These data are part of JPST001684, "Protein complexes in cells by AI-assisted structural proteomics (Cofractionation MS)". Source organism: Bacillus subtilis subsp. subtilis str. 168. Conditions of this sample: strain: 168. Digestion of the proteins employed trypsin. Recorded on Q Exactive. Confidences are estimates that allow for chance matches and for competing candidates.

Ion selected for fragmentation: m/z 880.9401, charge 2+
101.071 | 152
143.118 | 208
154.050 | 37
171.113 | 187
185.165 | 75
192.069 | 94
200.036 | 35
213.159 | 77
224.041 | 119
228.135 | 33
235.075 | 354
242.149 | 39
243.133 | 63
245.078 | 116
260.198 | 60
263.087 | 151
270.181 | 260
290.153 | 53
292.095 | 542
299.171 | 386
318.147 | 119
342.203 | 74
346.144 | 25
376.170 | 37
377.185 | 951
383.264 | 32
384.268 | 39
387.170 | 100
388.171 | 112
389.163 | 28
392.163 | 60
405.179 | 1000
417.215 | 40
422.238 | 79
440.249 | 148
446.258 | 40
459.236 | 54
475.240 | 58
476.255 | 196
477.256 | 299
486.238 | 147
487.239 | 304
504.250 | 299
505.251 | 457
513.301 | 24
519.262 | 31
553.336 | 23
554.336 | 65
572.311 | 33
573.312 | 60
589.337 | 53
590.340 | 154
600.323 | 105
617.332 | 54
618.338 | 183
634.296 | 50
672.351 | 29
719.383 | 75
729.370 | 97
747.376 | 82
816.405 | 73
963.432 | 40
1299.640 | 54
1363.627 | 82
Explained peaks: b3 299.171, a2 143.118, b2 171.113, Q immonium 101.071, y7 729.370, y13 1363.627, y8 816.405, y2 260.198, y13-CH4SO 1299.640, y4 446.258, y9 963.432, y6 672.351
Top candidate: GIQVGTEIM[Oxidation]SGPEADIK - fairly high, 90%
Mods: oxidation on M9 | Theoretical neutral mass: 1759.8662 Da | Cleavages seen: 9 of 16 | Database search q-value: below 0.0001 | Protein match: Large ribosomal subunit protein uL2 (rplB, P42919) | Protein positions: 109-125 | Protein's organism: Bacillus subtilis | Order not fixed by the main ion series: G1-I2, G5-I8, P12-E13, A14-D15, I16-K17